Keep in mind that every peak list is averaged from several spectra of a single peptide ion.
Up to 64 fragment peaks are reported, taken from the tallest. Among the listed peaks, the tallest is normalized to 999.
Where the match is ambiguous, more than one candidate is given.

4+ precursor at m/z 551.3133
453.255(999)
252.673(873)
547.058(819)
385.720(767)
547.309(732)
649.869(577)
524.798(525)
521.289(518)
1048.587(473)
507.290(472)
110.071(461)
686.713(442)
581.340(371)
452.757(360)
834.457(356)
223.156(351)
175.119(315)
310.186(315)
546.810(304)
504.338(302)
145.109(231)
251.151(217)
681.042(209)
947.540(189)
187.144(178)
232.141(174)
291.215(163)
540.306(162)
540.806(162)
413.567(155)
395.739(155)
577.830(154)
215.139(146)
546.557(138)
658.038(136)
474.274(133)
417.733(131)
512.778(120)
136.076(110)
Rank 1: [+144.1021]-STGK[+144.1021]QNHITITNDK[+144.1021]GR - 99%
Formula: C84[13C]9H160N29[15N]3O29
Share of listed intensity explained: 71%
Backbone bonds with an ion: 10 of 15
Order not fixed by the main ion series: T2-Q5, T11-N12, K14-G15
Marked peaks:
- 110.071: Imm-H
- 145.109: tag ion
- 175.119: y1
- 187.144: int IT-CO
- 215.139: int IT
- 223.156: int HI-CO
- 232.141: b1
- 251.151: int HI
- 252.673: y3²⁺
- 310.186: y4²⁺
- 395.739: b5²⁺
- 417.733: y6²⁺
- 452.757: b6²⁺
- 474.274: y7²⁺
- 504.338: y3
- 512.778: b7-NH3²⁺
- 521.289: b7²⁺
- 524.798: y8²⁺
- 546.810: prec-H2O⁴⁺
- 547.058: prec-NH3⁴⁺
- 547.309: prec-NH3⁴⁺ 13C
- 577.830: b8²⁺
- 581.340: y9²⁺
- 649.869: y10²⁺
- 834.457: y6
- 947.540: y7
- 1048.587: y8

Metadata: The sample was prepared from Plasmodium falciparum. MS2 fragmentation method: HCD.